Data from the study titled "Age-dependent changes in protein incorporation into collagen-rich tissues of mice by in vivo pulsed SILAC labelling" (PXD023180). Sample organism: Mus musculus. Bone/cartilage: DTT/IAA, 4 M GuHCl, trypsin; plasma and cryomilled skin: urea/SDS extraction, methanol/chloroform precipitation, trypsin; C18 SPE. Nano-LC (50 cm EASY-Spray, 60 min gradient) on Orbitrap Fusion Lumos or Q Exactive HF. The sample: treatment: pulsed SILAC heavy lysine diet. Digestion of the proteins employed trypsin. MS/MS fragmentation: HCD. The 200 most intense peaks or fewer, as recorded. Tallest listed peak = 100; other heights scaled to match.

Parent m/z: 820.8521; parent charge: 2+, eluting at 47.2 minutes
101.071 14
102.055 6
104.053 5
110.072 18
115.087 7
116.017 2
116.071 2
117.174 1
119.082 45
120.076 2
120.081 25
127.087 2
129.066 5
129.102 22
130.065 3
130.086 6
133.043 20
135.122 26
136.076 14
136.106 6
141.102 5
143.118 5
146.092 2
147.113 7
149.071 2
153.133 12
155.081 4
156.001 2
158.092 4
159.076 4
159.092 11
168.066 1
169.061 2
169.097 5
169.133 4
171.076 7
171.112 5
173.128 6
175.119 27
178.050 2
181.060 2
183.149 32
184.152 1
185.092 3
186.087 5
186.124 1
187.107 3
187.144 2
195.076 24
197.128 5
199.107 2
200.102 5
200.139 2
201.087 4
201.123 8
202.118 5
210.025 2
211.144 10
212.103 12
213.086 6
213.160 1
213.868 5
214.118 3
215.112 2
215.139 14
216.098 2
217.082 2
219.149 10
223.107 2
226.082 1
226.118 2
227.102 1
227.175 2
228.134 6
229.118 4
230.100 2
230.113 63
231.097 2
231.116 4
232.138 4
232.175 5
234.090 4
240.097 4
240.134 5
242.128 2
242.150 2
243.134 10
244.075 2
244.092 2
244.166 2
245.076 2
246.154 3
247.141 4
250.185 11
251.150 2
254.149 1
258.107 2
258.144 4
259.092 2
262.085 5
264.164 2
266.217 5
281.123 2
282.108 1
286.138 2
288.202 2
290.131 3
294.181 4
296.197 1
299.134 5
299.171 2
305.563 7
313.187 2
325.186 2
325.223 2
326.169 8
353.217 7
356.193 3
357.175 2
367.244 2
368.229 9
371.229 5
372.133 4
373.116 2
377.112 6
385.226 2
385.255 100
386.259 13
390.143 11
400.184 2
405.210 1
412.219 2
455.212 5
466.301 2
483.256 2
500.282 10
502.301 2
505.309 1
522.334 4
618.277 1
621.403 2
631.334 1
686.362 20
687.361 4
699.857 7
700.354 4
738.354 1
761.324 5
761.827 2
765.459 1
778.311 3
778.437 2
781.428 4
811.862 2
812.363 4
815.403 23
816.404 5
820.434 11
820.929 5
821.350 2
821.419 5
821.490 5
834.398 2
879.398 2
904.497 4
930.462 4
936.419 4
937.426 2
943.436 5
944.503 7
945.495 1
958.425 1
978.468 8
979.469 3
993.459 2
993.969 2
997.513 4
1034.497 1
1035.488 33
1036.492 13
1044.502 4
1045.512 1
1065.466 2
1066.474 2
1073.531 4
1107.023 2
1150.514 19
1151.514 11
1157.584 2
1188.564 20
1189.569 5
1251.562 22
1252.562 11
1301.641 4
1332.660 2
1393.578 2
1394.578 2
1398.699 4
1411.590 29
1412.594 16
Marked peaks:
175.119: y1 +R
288.202: y2 +I
385.255: y3 +P
500.282: y4 +D
686.362: y5 +W
815.403: y6 +E
978.468: y7 +Y
1035.488: y8 +G
1150.514: y9 +D
1251.562: y10 +T
1411.590: y11 +C[Carbamidomethyl]
230.113: b2 +TQ
390.143: b3 +C[Carbamidomethyl]
158.092: y1-NH3
367.244: y3-H2O
368.229: y3-NH3
483.256: y4-NH3
1393.578: y11-H2O
1394.578: y11-NH3
761.324: y12-H2O 2+
212.103: b2-H2O
213.086: b2-NH3
372.133: b3-H2O
373.116: b3-NH3
202.118: a2
183.149: internal PI-CO
211.144: internal PI
217.082: internal TD
234.090: internal C[Carbamidomethyl]T-CO
244.075: internal C[Carbamidomethyl]T-H2O
262.085: internal C[Carbamidomethyl]T
326.169: internal DPI
377.112: internal C[Carbamidomethyl]TD
101.071: immonium Q
102.055: immonium E
133.043: immonium C(cam)
136.076: immonium Y
159.092: immonium W
184.152: internal PI-CO isotope
231.116: b2 isotope
386.259: y3 isotope
687.361: y5 isotope
761.827: y12-H2O 2+ isotope
816.404: y6 isotope
979.469: y7 isotope
1036.492: y8 isotope
1151.514: y9 isotope
1252.562: y10 isotope
1412.594: y11 isotope
Peptide call: TQC[Carbamidomethyl]TDGYEWDPIR
Reliability: 99%
Monoisotopic mass: 1639.6937 Da
Precursor mass error: -2.5 ppm
Share of listed intensity explained: 48%
Cleavages seen: 11 of 12
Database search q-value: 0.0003
Organism: Mus musculus
Observed mass: 1639.690 Da
Order not shown by the fragments: T1-Q2